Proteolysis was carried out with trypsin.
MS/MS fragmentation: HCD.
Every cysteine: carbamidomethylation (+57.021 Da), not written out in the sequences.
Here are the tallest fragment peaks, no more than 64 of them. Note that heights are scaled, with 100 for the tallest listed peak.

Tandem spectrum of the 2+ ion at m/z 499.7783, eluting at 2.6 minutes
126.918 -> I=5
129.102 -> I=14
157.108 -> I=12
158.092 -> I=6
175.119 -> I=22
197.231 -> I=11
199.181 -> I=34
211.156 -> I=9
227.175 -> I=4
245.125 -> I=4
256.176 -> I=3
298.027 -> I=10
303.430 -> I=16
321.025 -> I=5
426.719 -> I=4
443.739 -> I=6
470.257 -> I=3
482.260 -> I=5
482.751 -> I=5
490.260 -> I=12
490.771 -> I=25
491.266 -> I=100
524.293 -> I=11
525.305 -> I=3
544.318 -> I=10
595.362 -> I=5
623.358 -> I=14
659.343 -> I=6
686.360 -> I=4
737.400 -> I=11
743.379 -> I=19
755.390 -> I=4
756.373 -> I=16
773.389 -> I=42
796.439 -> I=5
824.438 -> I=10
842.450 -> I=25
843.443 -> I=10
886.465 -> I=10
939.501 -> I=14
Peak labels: [(175.119, "y1"), (686.360, "y6"), (743.379, "y7"), (842.450, "y8"), (256.176, "b2"), (524.293, "b5"), (623.358, "b6"), (737.400, "b7"), (824.438, "b8"), (157.108, "y1-H2O"), (158.092, "y1-NH3"), (245.125, "y2-NH3"), (796.439, "a8"), (490.771, "parent-H2O++"), (491.266, "parent-NH3++")]
Ranked matches:
* RVGPNVNSR	very strong
PTMs: none
Chemical formula: C40H71N17O13
Precursor mass error: +0.3 ppm
Backbone bonds with an ion: 7 of 8
Neutral mass: 997.542 Da
Order not fixed by the main ion series: P4-N5